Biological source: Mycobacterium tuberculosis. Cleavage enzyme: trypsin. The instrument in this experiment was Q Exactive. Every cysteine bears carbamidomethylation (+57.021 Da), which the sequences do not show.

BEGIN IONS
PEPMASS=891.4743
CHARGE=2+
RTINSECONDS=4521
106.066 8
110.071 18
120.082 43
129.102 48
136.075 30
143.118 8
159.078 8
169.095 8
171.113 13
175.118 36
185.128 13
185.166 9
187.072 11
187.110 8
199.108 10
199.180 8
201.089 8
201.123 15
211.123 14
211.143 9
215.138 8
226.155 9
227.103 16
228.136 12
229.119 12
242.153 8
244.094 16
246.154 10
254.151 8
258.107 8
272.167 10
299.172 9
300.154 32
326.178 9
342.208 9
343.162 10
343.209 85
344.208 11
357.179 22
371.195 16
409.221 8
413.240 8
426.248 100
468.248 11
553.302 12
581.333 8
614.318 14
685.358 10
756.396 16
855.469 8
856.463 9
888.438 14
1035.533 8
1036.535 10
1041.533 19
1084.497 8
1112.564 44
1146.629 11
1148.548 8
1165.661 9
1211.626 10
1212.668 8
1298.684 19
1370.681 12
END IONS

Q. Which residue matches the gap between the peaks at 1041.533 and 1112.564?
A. With a residue mass of 71.037, alanine (A) matches the gap of 71.031.

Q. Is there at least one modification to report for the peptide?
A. No reportable modification.

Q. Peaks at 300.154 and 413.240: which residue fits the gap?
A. Measured gap 113.086 versus residue mass 113.084: a match to leucine or isoleucine (L/I).

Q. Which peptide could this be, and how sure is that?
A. ADLLASVADAVAAGVDPAR
Confidence: 99%

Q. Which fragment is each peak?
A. {"y1": 175.118, "y2": 246.154, "y3": 343.209, "y6": 614.318, "y7": 685.358, "y8": 756.396, "y9": 855.469, "y11": 1041.533, "y12": 1112.564, "y13": 1211.626, "y14": 1298.684, "b2": 187.072, "b3": 300.154, "b4": 413.240, "y3-NH3": 326.178, "b6-H2O": 553.302, "a2": 159.078, "internal AGV": 228.136, "internal ADA": 258.107, "internal VAAG": 299.172, "internal AGVD": 343.162, "internal VADA": 357.179}

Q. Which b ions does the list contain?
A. b2, b3 and b4.

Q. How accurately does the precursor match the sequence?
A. Computed m/z 891.4732, giving +1.2 ppm error.